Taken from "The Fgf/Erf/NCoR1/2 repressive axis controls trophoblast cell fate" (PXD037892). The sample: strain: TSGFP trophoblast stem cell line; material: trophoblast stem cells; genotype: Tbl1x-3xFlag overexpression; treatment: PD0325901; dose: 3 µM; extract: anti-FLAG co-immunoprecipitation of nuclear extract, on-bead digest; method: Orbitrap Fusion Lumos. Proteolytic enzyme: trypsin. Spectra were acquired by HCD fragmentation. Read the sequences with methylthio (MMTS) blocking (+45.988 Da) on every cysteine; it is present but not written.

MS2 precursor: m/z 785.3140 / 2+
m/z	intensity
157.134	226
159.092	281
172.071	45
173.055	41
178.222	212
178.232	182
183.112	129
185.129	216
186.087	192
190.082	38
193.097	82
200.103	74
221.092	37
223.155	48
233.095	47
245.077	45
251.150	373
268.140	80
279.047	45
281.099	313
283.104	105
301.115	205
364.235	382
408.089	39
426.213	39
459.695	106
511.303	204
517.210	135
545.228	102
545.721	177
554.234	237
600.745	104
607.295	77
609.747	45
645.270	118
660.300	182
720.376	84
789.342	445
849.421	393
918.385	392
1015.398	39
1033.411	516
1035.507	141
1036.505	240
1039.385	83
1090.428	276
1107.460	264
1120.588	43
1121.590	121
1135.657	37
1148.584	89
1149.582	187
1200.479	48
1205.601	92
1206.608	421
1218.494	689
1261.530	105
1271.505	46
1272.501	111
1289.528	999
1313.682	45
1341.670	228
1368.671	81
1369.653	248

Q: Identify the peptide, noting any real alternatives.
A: LHLFCEEDGQALC 0.99

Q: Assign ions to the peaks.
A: 281.099 -> y2; 251.150 -> b2; 364.235 -> b3; 511.303 -> b4; 660.300 -> b5; 789.342 -> b6; 918.385 -> b7; 459.695 -> b7^2; 1033.411 -> b8; 517.210 -> b8^2; 1090.428 -> b9; 545.721 -> b9^2; 1218.494 -> b10; 609.747 -> b10^2; 1289.528 -> b11; 645.270 -> b11^2; 1015.398 -> b8-H2O; 1200.479 -> b10-H2O; 600.745 -> b10-H2O^2; 1272.501 -> b11-NH3; 223.155 -> a2; 1261.530 -> a11; 157.134 -> internal-AL-CO; 173.055 -> internal-DG; 185.129 -> internal-AL; 186.087 -> internal-GQ; 200.103 -> internal-QA; 245.077 -> internal-ED; 279.047 -> internal-CE; 301.115 -> internal-DGQ; 408.089 -> internal-CEE

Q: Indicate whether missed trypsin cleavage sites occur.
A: None were missed.

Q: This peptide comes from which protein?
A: E3 ubiquitin-protein ligase TRIM21 (Trim21, Q62191), residues 103 to 115.

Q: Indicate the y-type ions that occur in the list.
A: y2.